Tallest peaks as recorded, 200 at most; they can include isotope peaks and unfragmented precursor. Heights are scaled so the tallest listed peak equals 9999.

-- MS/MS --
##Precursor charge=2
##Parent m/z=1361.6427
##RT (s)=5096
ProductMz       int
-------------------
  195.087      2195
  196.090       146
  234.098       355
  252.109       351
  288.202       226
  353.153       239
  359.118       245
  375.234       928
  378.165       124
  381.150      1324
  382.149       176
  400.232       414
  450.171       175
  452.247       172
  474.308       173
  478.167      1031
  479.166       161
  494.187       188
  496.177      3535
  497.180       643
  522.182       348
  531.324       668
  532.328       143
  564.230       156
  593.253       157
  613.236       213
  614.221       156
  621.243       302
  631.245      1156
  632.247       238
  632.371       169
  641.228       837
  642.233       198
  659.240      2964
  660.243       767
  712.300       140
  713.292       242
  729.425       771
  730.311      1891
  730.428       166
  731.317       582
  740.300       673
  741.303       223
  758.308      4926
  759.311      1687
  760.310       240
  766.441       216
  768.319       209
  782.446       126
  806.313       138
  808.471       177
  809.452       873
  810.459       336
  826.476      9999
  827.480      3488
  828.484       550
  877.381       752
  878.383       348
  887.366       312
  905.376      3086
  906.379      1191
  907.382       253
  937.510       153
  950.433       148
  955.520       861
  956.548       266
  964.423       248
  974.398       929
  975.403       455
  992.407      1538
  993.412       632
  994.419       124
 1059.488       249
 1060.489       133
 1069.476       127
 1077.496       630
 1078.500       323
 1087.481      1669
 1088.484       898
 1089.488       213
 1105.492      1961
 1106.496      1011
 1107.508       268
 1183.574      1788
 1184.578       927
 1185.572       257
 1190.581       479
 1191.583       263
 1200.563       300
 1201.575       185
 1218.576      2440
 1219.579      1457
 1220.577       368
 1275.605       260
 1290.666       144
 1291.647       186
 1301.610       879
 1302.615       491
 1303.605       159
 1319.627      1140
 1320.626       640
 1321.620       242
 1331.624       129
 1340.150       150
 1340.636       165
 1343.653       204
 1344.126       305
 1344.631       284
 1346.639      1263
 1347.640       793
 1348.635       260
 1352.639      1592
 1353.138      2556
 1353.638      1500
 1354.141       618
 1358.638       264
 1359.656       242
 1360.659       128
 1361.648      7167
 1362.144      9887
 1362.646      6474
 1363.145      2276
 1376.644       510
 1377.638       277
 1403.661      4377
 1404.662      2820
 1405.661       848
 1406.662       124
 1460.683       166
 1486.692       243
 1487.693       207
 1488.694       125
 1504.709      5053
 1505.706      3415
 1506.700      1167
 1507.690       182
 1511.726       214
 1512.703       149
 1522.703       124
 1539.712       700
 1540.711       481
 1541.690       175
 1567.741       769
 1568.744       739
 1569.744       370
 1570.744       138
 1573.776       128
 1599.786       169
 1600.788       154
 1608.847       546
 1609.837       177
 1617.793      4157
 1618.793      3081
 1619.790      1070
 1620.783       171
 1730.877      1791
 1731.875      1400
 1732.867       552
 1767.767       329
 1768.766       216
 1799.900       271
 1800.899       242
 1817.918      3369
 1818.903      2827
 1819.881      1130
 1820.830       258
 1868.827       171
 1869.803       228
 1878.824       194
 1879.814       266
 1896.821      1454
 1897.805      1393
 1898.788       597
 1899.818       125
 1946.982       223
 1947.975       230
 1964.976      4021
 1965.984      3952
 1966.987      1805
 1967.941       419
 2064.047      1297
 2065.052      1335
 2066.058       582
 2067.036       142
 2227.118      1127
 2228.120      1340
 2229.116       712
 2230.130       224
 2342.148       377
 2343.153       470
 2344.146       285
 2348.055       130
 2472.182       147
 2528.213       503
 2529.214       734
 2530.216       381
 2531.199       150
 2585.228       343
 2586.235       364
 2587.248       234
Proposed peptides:
* HGGEDYVFSLLTGYC[+125.0477]EPPTGVSLR (high)
Modified residues: N-ethylmaleimide on C15
Molecular formula: C122H180N30O39S
Theoretical neutral mass: 2721.2745 Da
Backbone bonds with an ion: 22 of 23
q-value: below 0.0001
Protein match: Cytochrome c-1 (Cyc1, D3ZFQ8)
Neutral mass: 2721.271 Da
Annotation: 288.20 (y2), 375.23 (y3), 474.31 (y4), 531.32 (y5), 632.37 (y6), 729.43 (y7), 826.48 (y8), 955.52 (y9), 1183.57 (y10), 1346.64 (y11), 1403.66 (y12), 1504.71 (y13), 1617.79 (y14), 1730.88 (y15), 1817.92 (y16), 1964.98 (y17), 2064.05 (y18), 2227.12 (y19), 2342.15 (y20), 2528.21 (y22), 2585.23 (y23), 195.09 (b2), 252.11 (b3), 381.15 (b4), 496.18 (b5), 659.24 (b6), 758.31 (b7), 905.38 (b8), 992.41 (b9), 1105.49 (b10), 1218.58 (b11), 1319.63 (b12), 1376.64 (b13), 1539.71 (b14), 1767.77 (b15), 1896.82 (b16), 2348.06 (b21), 808.47 (y8-H2O), 809.45 (y8-NH3), 937.51 (y9-H2O), 1486.69 (y13-H2O), 1599.79 (y14-H2O), 1799.90 (y16-H2O), 1946.98 (y17-H2O), 234.10 (b3-H2O), 478.17 (b5-H2O), 641.23 (b6-H2O), 740.30 (b7-H2O), 887.37 (b8-H2O), 974.40 (b9-H2O), 1087.48 (b10-H2O), 1200.56 (b11-H2O), 1301.61 (b12-H2O), 1358.64 (b13-H2O), 631.25 (a6), 730.31 (a7), 877.38 (a8), 1077.50 (a10), 1190.58 (a11), 1352.64 (prec-H2O++), 1361.65 (prec++), 359.12 (internal GGED), 378.17 (internal DYV), 452.25 (internal PPTGV), 196.09 (b2 iso1), 479.17 (b5-H2O iso1), 497.18 (b5 iso1), 532.33 (y5 iso1), 632.25 (a6 iso1), 642.23 (b6-H2O iso1), 660.24 (b6 iso1), 730.43 (y7 iso1), 731.32 (a7 iso1), 741.30 (b7-H2O iso1), 759.31 (b7 iso1), 760.31 (b7 iso2), 810.46 (y8-NH3 iso1), 827.48 (y8 iso1), 828.48 (y8 iso2), 878.38 (a8 iso1), 906.38 (b8 iso1), 907.38 (b8 iso2), 975.40 (b9-H2O iso1), 993.41 (b9 iso1), 994.42 (b9 iso2), 1078.50 (a10 iso1), 1088.48 (b10-H2O iso1), 1089.49 (b10-H2O iso2), 1106.50 (b10 iso1), 1107.51 (b10 iso2), 1184.58 (y10 iso1), 1185.57 (y10 iso2), 1191.58 (a11 iso1), 1201.58 (b11-H2O iso1), 1219.58 (b11 iso1), 1220.58 (b11 iso2), 1302.62 (b12-H2O iso1), 1320.63 (b12 iso1), 1321.62 (b12 iso2), 1347.64 (y11 iso1), 1348.64 (y11 iso2), 1353.14 (prec-H2O++ iso1), 1353.64 (prec-H2O++ iso2), 1354.14 (prec-H2O++ iso3), 1362.14 (prec++ iso1), 1362.65 (prec++ iso2), 1363.15 (prec++ iso3), 1377.64 (b13 iso1), 1404.66 (y12 iso1), 1405.66 (y12 iso2), 1406.66 (y12 iso3), 1487.69 (y13-H2O iso1), 1488.69 (y13-H2O iso2), 1505.71 (y13 iso1), 1506.70 (y13 iso2), 1540.71 (b14 iso1), 1600.79 (y14-H2O iso1), 1618.79 (y14 iso1), 1619.79 (y14 iso2), 1620.78 (y14 iso3), 1731.88 (y15 iso1), 1732.87 (y15 iso2), 1768.77 (b15 iso1), 1800.90 (y16-H2O iso1), 1947.98 (y17-H2O iso1), 1965.98 (y17 iso1), 1966.99 (y17 iso2), 2065.05 (y18 iso1), 2066.06 (y18 iso2), 2228.12 (y19 iso1), 2229.12 (y19 iso2), 2230.13 (y19 iso3), 2343.15 (y20 iso1), 2344.15 (y20 iso2), 2529.21 (y22 iso1), 2530.22 (y22 iso2), 2531.20 (y22 iso3), 2586.24 (y23 iso1), 2587.25 (y23 iso2)

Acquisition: Species: Rattus norvegicus. Conditions of this sample: material: cardiac mitochondria; treatment: ex vivo ischemia-reperfusion; medium: hyperglycemic Krebs-Henseleit buffer. Digestion of the proteins employed trypsin. Recorded on Q Exactive HF.